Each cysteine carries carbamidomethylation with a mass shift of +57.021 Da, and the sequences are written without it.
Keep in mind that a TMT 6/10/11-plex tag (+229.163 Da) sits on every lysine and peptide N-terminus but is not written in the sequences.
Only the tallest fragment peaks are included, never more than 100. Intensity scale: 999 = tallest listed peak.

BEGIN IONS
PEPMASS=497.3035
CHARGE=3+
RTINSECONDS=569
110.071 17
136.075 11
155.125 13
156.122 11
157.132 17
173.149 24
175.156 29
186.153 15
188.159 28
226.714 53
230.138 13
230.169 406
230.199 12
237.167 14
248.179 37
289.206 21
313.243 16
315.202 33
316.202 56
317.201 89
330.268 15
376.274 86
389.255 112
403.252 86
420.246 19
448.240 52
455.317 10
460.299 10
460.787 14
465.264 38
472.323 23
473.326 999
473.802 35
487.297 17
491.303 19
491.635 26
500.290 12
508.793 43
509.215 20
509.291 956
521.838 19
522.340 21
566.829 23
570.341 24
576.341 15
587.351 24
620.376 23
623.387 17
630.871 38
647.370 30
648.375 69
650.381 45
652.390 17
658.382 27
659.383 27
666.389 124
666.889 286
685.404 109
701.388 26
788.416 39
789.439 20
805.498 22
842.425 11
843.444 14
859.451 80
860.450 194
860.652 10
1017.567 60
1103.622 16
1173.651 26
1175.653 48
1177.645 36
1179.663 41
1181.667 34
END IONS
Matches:
- SMKPDPK (confident)
Mods: only the fixed ones
Monoisotopic mass: 1488.8943 Da
Error: -3.8 ppm
Intensity explained: 60%
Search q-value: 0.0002
Observed mass: 1488.889 Da
Matched peaks:
whole tag	230.169
y2++	237.167
a1	289.206
b1	317.201
y1	376.274
b3++	403.252
a2	420.246
b2	448.240
y2-H2O	455.317
y2	473.326
prec-H2O+++	491.303
prec-H2O+++ isotope	491.635
b5-H2O++	500.290
b5++	509.291
y5++	521.838
y5++ isotope	522.340
y3-H2O	570.341
y6++	587.351
y4	685.404
internal MKPD	701.388
b3	805.498
b5	1017.567

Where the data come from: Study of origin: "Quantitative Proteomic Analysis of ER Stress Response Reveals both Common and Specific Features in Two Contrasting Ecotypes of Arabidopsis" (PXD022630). The sample was obtained from Arabidopsis thaliana. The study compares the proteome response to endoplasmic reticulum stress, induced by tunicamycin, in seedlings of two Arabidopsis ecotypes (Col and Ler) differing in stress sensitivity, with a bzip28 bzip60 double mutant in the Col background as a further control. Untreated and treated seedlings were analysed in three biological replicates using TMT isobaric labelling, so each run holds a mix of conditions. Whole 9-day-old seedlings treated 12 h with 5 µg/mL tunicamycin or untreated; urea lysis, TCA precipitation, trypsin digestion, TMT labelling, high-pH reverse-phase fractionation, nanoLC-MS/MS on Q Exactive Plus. Sample conditions: material: whole seedlings. Proteolysis: trypsin. Fragmentation: HCD.